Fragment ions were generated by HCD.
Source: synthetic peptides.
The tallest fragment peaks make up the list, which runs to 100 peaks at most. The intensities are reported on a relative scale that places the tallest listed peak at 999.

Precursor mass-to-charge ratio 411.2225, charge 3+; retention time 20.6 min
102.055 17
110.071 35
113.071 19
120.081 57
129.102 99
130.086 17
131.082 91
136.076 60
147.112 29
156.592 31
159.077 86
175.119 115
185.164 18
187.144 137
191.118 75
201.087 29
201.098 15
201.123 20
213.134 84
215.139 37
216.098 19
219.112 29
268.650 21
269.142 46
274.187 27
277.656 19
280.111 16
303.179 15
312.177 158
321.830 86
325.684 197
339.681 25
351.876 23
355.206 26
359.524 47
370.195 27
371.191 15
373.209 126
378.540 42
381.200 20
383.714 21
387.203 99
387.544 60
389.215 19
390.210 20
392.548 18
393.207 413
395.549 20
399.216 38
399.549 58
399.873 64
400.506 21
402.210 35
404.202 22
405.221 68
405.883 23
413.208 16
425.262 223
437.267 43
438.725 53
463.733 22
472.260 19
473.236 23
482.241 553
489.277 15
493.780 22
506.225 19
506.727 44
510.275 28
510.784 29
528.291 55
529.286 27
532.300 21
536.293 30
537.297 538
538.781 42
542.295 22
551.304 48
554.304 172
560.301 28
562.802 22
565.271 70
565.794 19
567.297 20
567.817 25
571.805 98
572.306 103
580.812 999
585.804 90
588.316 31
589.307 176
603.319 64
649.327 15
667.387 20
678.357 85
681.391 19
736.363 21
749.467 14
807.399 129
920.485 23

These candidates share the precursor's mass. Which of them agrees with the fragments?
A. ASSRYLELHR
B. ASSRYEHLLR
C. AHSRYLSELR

Final answer: A, ASSRYLELHR.

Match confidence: 0.99
Assignments: 175.119 -> y1, 312.177 -> y2, 156.592 -> y2^2+, 425.262 -> y3, 213.134 -> y3^2+, 554.304 -> y4, 277.656 -> y4^2+, 667.387 -> y5, 493.780 -> y7^2+, 537.297 -> y8^2+, 580.812 -> y9^2+, 387.544 -> y9^3+, 159.077 -> b2, 402.210 -> b4, 565.271 -> b5, 678.357 -> b6, 339.681 -> b6^2+, 807.399 -> b7, 404.202 -> b7^2+, 920.485 -> b8, 536.293 -> y4-H2O, 268.650 -> y4-H2O^2+, 269.142 -> y4-NH3^2+, 325.684 -> y5-NH3^2+, 528.291 -> y8-H2O^2+, 571.805 -> y9-H2O^2+, 131.082 -> a2, 405.221 -> parent-H2O^3+, 102.055 -> Imm-E, 110.071 -> Imm-H, 136.076 -> Imm-Y, 572.306 -> y9-H2O^2+ 13C